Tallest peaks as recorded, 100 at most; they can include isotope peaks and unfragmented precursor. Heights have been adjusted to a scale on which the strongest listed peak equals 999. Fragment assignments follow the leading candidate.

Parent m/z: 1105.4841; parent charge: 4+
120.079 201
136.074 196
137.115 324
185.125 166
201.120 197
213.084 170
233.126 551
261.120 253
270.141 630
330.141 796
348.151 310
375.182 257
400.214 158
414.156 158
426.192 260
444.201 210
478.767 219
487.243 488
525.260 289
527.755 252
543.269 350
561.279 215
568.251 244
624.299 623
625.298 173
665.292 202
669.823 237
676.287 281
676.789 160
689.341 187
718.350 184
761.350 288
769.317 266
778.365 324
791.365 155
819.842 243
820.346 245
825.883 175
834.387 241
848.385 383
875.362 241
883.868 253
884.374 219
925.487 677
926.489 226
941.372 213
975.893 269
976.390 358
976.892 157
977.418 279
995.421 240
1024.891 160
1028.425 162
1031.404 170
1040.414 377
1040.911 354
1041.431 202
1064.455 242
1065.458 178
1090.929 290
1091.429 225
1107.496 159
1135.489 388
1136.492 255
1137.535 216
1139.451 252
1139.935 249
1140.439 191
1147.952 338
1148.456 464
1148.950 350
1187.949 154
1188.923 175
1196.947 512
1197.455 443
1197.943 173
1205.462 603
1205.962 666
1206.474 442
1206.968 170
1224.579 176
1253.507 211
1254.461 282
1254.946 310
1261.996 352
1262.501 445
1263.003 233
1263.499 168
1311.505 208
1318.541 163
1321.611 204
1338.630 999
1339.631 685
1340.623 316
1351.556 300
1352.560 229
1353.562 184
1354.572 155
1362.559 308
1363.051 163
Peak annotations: 185.125: y1, 400.214: y3, 487.243: y4, 624.299: y5, 761.350: y6, 848.385: y7, 977.418: y8, 1064.455: y9, 1135.489: y10, 568.251: y10^2, 1351.556: y12, 676.287: y12^2, 769.317: y14^2, 819.842: y15^2, 883.868: y16^2, 941.372: y17^2, 1024.891: y18^2, 1139.935: y20^2, 1196.947: y21^2, 1254.461: y22^2, 375.182: b4, 561.279: b6, 925.487: b9, 1224.579: b12, 1338.630: b13, 669.823: b13^2, 718.350: b14^2, 875.362: y16-NH3^2, 975.893: y18-H3PO4^2, 1040.414: y19-H3PO4^2, 1090.929: y20-H3PO4^2, 1147.952: y21-H3PO4^2, 1187.949: y21-H2O^2, 1205.462: y22-H3PO4^2, 1261.996: y23-H3PO4^2, 270.141: b3-H2O, 444.201: b5-H2O, 543.269: b6-H2O, 1321.611: b13-NH3, 791.365: b15-NH3^2, 834.387: b16-H2O^2, 1318.541: b24-NH3^2, 201.120: internal SI, 213.084: internal DP, 233.126: internal PY-CO, 261.120: internal PY, 330.141: internal PYS-H2O, 348.151: internal PYS, 414.156: internal PDSN, 689.341: internal PYSLLD, 136.074: immonium Y, 625.298: y5 13C, 676.789: y12^2 13C, 820.346: y15^2 13C, 884.374: y16^2 13C, 926.489: b9 13C, 976.390: y18-H3PO4^2 13C, 976.892: y18-H3PO4^2 13C2, 1040.911: y19-H3PO4^2 13C, 1065.458: y9 13C, 1091.429: y20-H3PO4^2 13C, 1136.492: y10 13C, 1140.439: y20^2 13C, 1148.456: y21-H3PO4^2 13C, 1148.950: y21-H3PO4^2 13C2, 1197.455: y21^2 13C, 1197.943: y21^2 13C2, 1205.962: y22-H3PO4^2 13C, 1206.474: y22-H3PO4^2 13C2, 1206.968: y22-H3PO4^2 13C3, 1254.946: y22^2 13C, 1262.501: y23-H3PO4^2 13C, 1263.003: y23-H3PO4^2 13C2, 1263.499: y23-H3PO4^2 13C3, 1339.631: b13 13C, 1340.623: b13 13C2, 1352.560: y12 13C, 1353.562: y12 13C2, 1354.572: y12 13C3
First choice: SSISSVLK(+8.01)DPDSNPYSLLDNTES(+79.97)DQTADTDASESHHSTNR(+10.01) 0.98
Chemical formula: C163[13C]12H275N46[15N]6O79P
Bond coverage: 24 of 39
Neutral mass: 4417.907 Da
Stretches of unproven order: S1-S4, S5-V6, L7-D9, P10-S12, Y15-L18, T21-E22, A27-D28, T29-D30, T38-N39

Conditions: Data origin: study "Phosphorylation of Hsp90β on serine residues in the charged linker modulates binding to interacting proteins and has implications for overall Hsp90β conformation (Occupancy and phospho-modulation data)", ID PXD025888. Sample organism: Homo sapiens. The instrument was Orbitrap Fusion.